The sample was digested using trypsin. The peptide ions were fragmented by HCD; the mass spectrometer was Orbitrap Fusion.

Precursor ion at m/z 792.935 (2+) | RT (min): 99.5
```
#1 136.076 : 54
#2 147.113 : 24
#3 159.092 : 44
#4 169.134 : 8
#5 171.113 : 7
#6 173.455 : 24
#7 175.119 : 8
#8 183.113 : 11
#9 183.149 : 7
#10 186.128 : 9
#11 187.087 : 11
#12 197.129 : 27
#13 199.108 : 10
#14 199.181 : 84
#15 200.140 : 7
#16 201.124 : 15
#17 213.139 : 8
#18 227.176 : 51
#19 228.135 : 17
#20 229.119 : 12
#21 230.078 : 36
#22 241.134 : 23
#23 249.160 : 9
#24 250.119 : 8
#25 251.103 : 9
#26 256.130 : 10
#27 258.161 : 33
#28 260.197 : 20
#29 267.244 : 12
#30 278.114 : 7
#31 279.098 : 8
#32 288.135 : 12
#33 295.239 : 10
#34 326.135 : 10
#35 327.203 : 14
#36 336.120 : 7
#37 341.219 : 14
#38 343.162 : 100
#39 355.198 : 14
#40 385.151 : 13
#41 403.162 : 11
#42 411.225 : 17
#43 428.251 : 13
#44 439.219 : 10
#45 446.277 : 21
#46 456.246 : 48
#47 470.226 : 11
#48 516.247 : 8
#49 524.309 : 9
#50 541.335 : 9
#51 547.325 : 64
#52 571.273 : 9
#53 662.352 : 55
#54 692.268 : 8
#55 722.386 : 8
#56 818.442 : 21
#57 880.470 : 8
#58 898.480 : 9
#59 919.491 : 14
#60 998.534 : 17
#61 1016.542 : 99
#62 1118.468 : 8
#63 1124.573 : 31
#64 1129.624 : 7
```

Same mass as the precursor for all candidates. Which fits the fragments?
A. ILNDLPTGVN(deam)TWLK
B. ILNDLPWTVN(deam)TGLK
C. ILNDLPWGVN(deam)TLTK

ILNDLPTGVN(deam)TWLK, candidate A.

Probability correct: 90%
Competing matches: LLNDLPTGVN(deam)TWLK, probability 10%
Peak identities (first sequence): 147.113: y1; 159.092: imm. W; 171.113: internal PT-CO; 199.108: internal PT; 199.181: a2; 200.140: internal LN-CO; 201.124: internal DL-CO; 227.176: b2; 228.135: internal LN; 229.119: internal DL; 230.078: internal ND; 256.130: internal PTG; 260.197: y2; 288.135: internal TW; 341.219: b3; 343.162: internal LND; 355.198: internal PTGV; 385.151: internal N(deam)TW-H2O; 403.162: internal N(deam)TW; 428.251: a4; 439.219: b4-NH3; 446.277: y3; 456.246: b4; 470.226: internal PTGVN(deam); 516.247: internal N(deam)TWL; 547.325: y4; 571.273: internal PTGVN(deam)T; 662.352: y5; 818.442: y7; 919.491: y8; 998.534: y9-H2O; 1016.542: y9; 1129.624: y10